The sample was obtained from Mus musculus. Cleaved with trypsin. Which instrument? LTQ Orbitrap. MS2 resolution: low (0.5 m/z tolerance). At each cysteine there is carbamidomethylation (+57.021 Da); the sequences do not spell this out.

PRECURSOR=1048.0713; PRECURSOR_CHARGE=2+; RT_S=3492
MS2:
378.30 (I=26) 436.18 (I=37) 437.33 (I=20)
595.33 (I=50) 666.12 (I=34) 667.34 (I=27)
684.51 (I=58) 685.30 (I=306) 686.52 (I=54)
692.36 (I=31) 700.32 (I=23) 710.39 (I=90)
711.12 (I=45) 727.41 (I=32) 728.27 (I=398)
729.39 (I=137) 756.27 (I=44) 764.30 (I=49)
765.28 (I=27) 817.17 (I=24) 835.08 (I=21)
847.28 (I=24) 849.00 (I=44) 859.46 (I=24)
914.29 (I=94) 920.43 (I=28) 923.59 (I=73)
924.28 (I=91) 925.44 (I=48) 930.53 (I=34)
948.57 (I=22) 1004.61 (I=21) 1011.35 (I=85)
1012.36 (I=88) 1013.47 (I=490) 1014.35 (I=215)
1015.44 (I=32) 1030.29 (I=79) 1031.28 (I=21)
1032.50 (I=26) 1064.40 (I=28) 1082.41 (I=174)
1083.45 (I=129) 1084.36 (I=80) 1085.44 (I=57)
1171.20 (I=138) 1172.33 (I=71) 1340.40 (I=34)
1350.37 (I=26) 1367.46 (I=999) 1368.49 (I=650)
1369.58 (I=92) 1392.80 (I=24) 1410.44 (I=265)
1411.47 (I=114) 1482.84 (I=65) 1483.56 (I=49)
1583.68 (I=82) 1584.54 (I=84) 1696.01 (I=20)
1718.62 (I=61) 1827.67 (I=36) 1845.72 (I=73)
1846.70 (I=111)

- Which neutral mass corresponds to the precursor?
  First m/z − 1.00728, then × 2: 2094.128 Da.

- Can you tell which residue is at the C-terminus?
  K, that is, lysine.

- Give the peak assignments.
  378.30 → y3
595.33 → b5-H2O
685.30 → y6
700.32 → a6
710.39 → b6-H2O
711.12 → b6-NH3
728.27 → b6
729.39 → b6 M+1
756.27 → y7
849.00 → y16²⁺
914.29 → b17-H2O²⁺
924.28 → b8
925.44 → b8 M+1
930.53 → y17²⁺
1011.35 → b9
1013.47 → y9
1014.35 → y9 M+1
1064.40 → b10-H2O
1082.41 → b10
1083.45 → b10 M+1
1171.20 → y11
1172.33 → y11 M+1
1367.46 → y13
1368.49 → y13 M+1
1410.44 → b13
1411.47 → b13 M+1
1583.68 → y15
1584.54 → y15 M+1
1827.67 → b17-H2O
1845.72 → b17

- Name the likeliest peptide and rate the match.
  - K[Label:13C(6)]TYITDPVSAPCAPPLQPK[Label:13C(6)]: 99%

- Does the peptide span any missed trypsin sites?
  It has none.